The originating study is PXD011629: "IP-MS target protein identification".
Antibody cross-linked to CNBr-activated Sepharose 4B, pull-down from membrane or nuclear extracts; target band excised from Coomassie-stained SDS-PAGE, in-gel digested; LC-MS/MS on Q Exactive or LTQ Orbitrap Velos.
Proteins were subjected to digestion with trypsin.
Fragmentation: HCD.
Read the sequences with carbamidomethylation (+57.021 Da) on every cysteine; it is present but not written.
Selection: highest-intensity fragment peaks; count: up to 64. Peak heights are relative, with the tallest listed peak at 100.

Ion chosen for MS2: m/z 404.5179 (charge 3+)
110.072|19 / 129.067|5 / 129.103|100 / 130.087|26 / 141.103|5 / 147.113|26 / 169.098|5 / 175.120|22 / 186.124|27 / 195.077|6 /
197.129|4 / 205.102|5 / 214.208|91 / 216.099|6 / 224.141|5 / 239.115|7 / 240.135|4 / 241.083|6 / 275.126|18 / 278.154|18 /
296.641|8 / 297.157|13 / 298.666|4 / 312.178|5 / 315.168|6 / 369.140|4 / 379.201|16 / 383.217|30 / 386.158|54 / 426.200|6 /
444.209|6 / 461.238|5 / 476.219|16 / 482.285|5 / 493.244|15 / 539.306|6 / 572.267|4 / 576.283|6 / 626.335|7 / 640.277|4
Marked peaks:
147.113	y1
278.154	y2
379.201	y3
493.244	y4
640.277	y5
186.124	b2
315.168	b3
444.209	b4
572.267	b5
129.103	y1-H2O
130.087	y1-NH3
476.219	y4-NH3
576.283	y5-CH4SO
169.098	b2-NH3
297.157	b3-H2O
426.200	b4-H2O
Proposed sequence: GKEEQM(ox)NTMK
Probability: 99%
Theoretical neutral mass: 1210.5322 Da; Error: -0.3 ppm; Matched intensity: 47%; Cleavages seen: 8 of 9; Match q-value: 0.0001; Protein: Kinectin (KTN1, Q86UP2); Organism: Homo sapiens; Precursor neutral mass: 1210.532 Da; Residues the ladder does not order: G1-K2
Further peaks fit a co-eluting peptide: THTTM(ox)SGVAHR, charge 3, m/z 405.20; its peaks: y1 175.120, b2 239.115, y2 312.178, y3 383.217, y4 482.285, y5 539.306, y6 626.335